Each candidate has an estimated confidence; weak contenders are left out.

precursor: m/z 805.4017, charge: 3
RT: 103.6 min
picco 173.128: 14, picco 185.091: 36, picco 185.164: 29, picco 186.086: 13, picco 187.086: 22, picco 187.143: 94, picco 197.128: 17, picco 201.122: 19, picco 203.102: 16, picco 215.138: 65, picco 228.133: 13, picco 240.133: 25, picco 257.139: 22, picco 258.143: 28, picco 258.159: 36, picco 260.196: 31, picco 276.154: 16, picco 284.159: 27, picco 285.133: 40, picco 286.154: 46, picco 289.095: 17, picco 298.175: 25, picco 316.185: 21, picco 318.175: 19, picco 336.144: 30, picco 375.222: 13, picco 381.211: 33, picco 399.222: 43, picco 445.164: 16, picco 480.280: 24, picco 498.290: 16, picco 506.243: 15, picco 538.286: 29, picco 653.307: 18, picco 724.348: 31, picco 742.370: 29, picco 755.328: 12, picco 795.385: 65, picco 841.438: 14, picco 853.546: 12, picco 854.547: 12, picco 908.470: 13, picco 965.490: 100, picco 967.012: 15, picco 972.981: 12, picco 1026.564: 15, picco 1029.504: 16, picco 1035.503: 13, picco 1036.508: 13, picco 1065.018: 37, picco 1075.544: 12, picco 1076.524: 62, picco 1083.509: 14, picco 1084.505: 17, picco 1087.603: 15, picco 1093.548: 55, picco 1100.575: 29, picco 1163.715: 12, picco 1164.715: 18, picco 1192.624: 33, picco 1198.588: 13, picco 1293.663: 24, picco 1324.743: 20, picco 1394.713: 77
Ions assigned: y2 (276.154), y3++ (203.102), y4 (506.243), y6 (742.370), y7 (841.438), y10 (1198.588), y12 (1394.713), y17++ (1029.504), y18++ (1065.018), b2 (286.154), y2-H2O (258.143), a2 (258.159)
Best match: VWANYEEKPVEEVVHVTEEK (prob. 90%)
Chemical formula: C109H164N26O36
Precursor error: +1.3 ppm
Bonds covered: 9 of 19
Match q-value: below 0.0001
From protein: Staphylococcal nuclease domain-containing protein (SND1, A0A671Z3A8)
Residues: 658-677
Protein's organism: Sparus aurata
Order taken from the database: V1-W2, N4-K8, P9-V10, E11-V13, H15-V16, E19-K20

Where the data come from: Sample organism: Sparus aurata. Conditions of this sample: material: skin mucus; treatment: hypoxia. Proteins were subjected to digestion with trypsin. Tandem mass spectra were obtained on Q Exactive.